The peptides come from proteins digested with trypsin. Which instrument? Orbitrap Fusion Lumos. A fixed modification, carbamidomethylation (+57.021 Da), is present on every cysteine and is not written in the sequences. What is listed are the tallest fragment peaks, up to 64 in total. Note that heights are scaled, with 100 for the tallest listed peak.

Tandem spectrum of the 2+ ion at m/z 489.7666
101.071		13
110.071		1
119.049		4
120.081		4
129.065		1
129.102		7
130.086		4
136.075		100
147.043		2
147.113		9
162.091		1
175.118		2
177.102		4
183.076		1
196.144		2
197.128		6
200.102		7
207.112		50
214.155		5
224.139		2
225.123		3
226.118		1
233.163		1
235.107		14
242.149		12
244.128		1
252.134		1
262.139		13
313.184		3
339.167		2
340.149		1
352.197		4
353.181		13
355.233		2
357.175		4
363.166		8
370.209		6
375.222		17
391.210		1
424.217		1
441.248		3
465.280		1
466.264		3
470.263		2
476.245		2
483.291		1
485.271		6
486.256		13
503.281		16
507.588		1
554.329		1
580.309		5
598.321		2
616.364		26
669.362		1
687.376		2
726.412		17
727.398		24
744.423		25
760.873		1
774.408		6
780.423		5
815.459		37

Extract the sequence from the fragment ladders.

Neutral mass 977.519 Da (precursor m/z 489.7666, 2+).

We read the y series from the C-terminus, starting from water plus a proton (19.018):
y1 147.113: +128.095 = K
y2 262.139: +115.026 = D
y3 375.222: +113.083 = L/I
y4 503.281: +128.059 = Q
y5 616.364: +113.083 = L/I
y6 744.423: +128.059 = Q
y7 815.459: +71.036 = A
End of the y ladder to MH+: 163.07 = Y

b ions, from the N-terminus, starting at a proton (1.007):
b2 235.107: +234.100 = perhaps A + Y, or F + S, or H + P (order unknown)
b3 363.166: +128.059 = Q
b4 476.245: +113.079 = L/I

YAQIQLDK matches; calculated mass 977.518 Da. Caveat: nothing in these steps tells L from I.

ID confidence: 99%
Interpreted peaks: imm(Q) 101.071 | y_1-18 129.102 | y_1-17 130.086 | imm(Y) 136.075 | y_1 147.113 | AQ internal 200.102 | a_2 207.112 | QI-28 internal 214.155 | b_2 235.107 | QI internal 242.149 | y_2-18 244.128 | y_2 262.139 | AQI internal 313.184 | IQL internal 355.233 | QLD internal 357.175 | b_3 363.166 | QIQ internal 370.209 | y_3 375.222 | b_4 476.245 | QIQL internal 483.291 | y_4-18 485.271 | y_4-17 486.256 | y_4 503.281 | y_5 616.364 | y_6-18 726.412 | y_6-17 727.398 | y_6 744.423 | y_7 815.459